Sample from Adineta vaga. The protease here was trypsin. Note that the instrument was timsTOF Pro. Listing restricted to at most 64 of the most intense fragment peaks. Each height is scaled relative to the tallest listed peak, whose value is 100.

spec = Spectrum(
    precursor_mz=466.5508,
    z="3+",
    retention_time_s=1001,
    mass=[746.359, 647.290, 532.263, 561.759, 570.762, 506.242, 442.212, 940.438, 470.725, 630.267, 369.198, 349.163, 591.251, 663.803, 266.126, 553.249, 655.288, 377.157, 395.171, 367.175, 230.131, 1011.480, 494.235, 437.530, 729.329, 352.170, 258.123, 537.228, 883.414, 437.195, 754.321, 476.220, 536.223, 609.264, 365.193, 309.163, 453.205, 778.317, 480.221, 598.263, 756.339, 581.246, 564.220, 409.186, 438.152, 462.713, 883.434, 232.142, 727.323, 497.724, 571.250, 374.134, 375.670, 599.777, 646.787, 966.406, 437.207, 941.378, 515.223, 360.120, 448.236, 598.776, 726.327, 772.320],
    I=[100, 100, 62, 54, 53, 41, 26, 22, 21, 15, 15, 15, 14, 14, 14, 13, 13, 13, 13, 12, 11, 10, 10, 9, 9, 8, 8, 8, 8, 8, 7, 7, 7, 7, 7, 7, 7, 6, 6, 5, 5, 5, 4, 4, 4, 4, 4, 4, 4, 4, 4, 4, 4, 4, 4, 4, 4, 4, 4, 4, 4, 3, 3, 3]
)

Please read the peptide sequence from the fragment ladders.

In neutral form, the 3+ precursor at m/z 466.5508 has a mass of 1396.631 Da.

Stepping through the y ions from the C-terminus, beginning from water plus a proton (19.018):
y2 232.142: +213.124 = maybe G + R, or N + V; order not shown
y3 369.198: +137.056 = H
y4 532.263: +163.065 = Y
y5 647.290: +115.027 = D
y6 746.359: +99.069 = V
y7 883.414: +137.055 = H
y8 940.438: +57.024 = G
y9 1011.480: +71.042 = A
Spacing between the final y ion and MH+: 386.16 = unidentified residues

b ladder from the N-terminus, baseline proton = 1.007:
b2 258.123: +257.116 = maybe A + W, or E + Q; order not shown
b 515.223: +257.100 = maybe A + W, or C(+57.02) + P, or E + Q; order not shown

Joining the ladders at b 258.123 and y 1011.480: 129.04 = E

The steps fix [gap 257.116]EAGHVDYH[gap 213.124], where a mass stands for residues that they leave open.

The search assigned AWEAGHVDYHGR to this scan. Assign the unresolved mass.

The gap of 257.116 is AW, calculated 257.116.
The gap of 213.124 is GR, calculated 213.123.
The peptide's calculated mass is 1396.627 Da.

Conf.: 99%
Ion assignments:
  230.131 a2
  232.142 y2
  258.123 b2
  266.126 internal AGH
  352.170 y3-NH3
  365.193 internal AGHV
  367.175 b7-H2O++
  369.198 y3
  409.186 internal GHVD
  442.212 y7++
  470.725 y8++
  497.724 y9-NH3++
  506.242 y9++
  515.223 b5
  532.263 y4
  561.759 y10-H2O++
  570.762 y10++
  630.267 y5-NH3
  647.290 y5
  655.288 y11-NH3++
  663.803 y11++
  729.329 y6-NH3
  746.359 y6
  883.414 y7
  940.438 y8
  1011.480 y9